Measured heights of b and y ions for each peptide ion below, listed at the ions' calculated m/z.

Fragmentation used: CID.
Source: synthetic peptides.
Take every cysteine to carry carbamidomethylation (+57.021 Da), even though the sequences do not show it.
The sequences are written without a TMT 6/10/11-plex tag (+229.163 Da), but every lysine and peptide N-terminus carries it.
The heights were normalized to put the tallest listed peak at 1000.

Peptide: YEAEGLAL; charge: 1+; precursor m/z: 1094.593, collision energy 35
(393.234,50) (b1) / (522.276,190) (b2) / (593.313,130) (b3) / (722.356,400) (b4) / (779.377,430) (b5) / (892.461,1000) (b6) / (963.498,980) (b7)

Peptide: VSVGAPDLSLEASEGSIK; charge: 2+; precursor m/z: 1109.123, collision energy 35
(329.239,80) (b1) / (376.276,150) (y1) / (416.271,200) (b2) / (489.360,70) (y2) / (515.339,190) (b3) / (572.361,470) (b4) / (576.392,60) (y3) / (625.346,10) (y10++)
(633.413,330) (y4) / (643.398,610) (b5) / (740.450,20) (b6) / (762.456,120) (y5) / (787.927,20) (y13++) / (849.488,270) (y6) / (855.477,780) (b7) / (920.525,420) (y7)
(945.007,10) (y17++) / (968.561,170) (b8) / (1049.568,250) (y8) / (1055.593,150) (b9) / (1162.652,180) (y9) / (1168.677,100) (b10) / (1249.684,310) (y10) / (1297.720,280) (b11)
(1362.768,850) (y11) / (1368.757,160) (b12) / (1455.789,60) (b13) / (1477.795,60) (y12) / (1574.848,1000) (y13) / (1584.832,160) (b14) / (1641.853,40) (b15) / (1645.885,110) (y14)
(1702.906,400) (y15) / (1728.885,70) (b16) / (1801.974,80) (y16) / (1841.969,100) (b17) / (1889.006,270) (y17)

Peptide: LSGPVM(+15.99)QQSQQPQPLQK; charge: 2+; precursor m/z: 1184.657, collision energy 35
(376.276,95) (y1) / (487.308,48) (b3) / (504.334,95) (y2) / (683.429,143) (b5) / (714.471,714) (y4) / (939.582,1000) (y6) / (1067.641,95) (y7) / (1086.582,95) (b8)
(1282.732,190) (y9) / (1301.672,95) (b10) / (1410.790,48) (y10) / (1429.731,381) (b11) / (1538.849,48) (y11) / (1654.842,190) (b13) / (1993.037,48) (b16)

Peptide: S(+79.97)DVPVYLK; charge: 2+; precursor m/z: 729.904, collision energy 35
(376.276,400) (y1) / (397.169,70) (b1) / (474.310,40) (y6++) / (489.360,160) (y2) / (512.195,340) (b2) / (531.823,20) (y7++) / (611.264,530) (b3) / (652.423,330) (y3)
(708.317,140) (b4) / (751.492,40) (y4) / (807.385,90) (b5) / (848.544,1000) (y5) / (947.613,550) (y6) / (970.448,70) (b6) / (1062.640,110) (y7) / (1083.532,130) (b7)

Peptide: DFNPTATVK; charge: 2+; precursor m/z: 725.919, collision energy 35
(345.197,300) (b1) / (376.276,390) (y1) / (475.344,160) (y2) / (492.266,240) (b2) / (576.392,250) (y3) / (606.308,920) (b3) / (647.429,210) (y4) / (703.361,90) (b4)
(748.477,80) (y5) / (804.409,110) (b5) / (845.529,1000) (y6) / (875.446,170) (b6) / (959.572,320) (y7) / (976.494,140) (b7) / (1075.562,140) (b8) / (1106.641,270) (y8)

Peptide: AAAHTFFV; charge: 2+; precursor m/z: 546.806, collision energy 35
(265.155,50) (y2) / (290.674,50) (b4++) / (341.198,200) (b5++) / (396.706,20) (y7++) / (412.223,20) (y3) / (414.732,650) (b6++) / (443.282,30) (b3) / (488.266,1000) (b7++)
(513.271,20) (y4) / (580.340,100) (b4) / (650.330,10) (y5) / (681.388,90) (b5) / (828.457,50) (b6)

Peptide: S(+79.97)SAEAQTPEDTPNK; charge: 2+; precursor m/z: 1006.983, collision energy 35
(376.276,70) (y1) / (397.169,30) (b1) / (490.319,30) (y2) / (555.238,30) (b3) / (587.371,310) (y3) / (684.280,160) (b4) / (688.419,1000) (y4) / (755.317,100) (b5)
(803.446,140) (y5) / (883.376,200) (b6) / (932.489,30) (y6) / (984.424,60) (b7) / (1029.541,600) (y7) / (1130.589,280) (y8) / (1210.519,80) (b9) / (1258.648,60) (y9)
(1325.546,390) (b10) / (1329.685,200) (y10) / (1426.594,30) (b11) / (1458.727,40) (y11) / (1529.765,20) (y12) / (1616.797,60) (y13) / (1637.689,10) (b13)